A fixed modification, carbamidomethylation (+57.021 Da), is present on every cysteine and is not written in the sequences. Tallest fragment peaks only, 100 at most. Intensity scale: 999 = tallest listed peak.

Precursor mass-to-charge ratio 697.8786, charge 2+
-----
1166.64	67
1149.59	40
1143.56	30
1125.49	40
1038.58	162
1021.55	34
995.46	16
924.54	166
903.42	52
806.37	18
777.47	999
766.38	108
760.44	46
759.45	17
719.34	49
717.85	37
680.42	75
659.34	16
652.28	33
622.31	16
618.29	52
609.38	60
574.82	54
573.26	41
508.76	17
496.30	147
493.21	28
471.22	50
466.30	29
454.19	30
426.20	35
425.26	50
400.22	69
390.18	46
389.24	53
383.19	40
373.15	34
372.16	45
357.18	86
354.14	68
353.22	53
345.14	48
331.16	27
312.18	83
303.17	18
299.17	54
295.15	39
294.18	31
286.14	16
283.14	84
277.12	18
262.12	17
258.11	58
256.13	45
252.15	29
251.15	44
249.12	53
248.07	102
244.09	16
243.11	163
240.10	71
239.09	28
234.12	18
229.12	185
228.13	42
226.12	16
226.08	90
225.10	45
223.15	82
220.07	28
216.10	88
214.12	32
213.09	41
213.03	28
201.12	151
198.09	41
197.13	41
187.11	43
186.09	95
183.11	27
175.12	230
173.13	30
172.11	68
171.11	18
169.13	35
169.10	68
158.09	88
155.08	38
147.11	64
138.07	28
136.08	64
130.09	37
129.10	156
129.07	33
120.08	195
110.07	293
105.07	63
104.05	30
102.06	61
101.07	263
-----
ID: VEQNFPAIAIHR (0.99)
PTMs: none
Formula: C63H99N19O17
Precursor mass error: -2.9 ppm
Precursor neutral mass: 1393.743 Da
Residues whose order the peaks leave open: V1-E2
Fragment assignments:
175.12	y1
312.18	y2
425.26	y3
496.30	y4
609.38	y5
680.42	y6
777.47	y7
389.24	y7 2+
924.54	y8
1038.58	y9
1166.64	y10
229.12	b2
357.18	b3
471.22	b4
618.29	b5
158.09	y1-NH3
295.15	y2-NH3
760.44	y7-NH3
1021.55	y9-NH3
454.19	b4-NH3
201.12	a2
169.10	internal PA
223.15	internal IH-CO
234.12	internal NF-CO
240.10	internal EQ-H2O
243.11	internal QN
251.15	internal IH
258.11	internal EQ
262.12	internal NF
353.22	internal PAIA
390.18	internal QNF
466.30	internal PAIAI
101.07	immonium Q
102.06	immonium E
110.07	immonium H
120.08	immonium F

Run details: The specimen is from Homo sapiens. Proteomic study of a single rheumatoid arthritis patient with inadequate response to DMARDs, sampled before and after 4 months of IL6 receptor inhibition with tocilizumab. Five leukocyte populations (CD14, CD4, CD8, CD19, CD56) were isolated by positive enrichment and profiled, with three replicate runs per population and time point. Sample details: clinical group: rheumatoid arthritis; material: CD14+ monocytes; treatment: tocilizumab; time: 4 months; method: LC-MS/MS Q Exactive. Fragmentation method: HCD.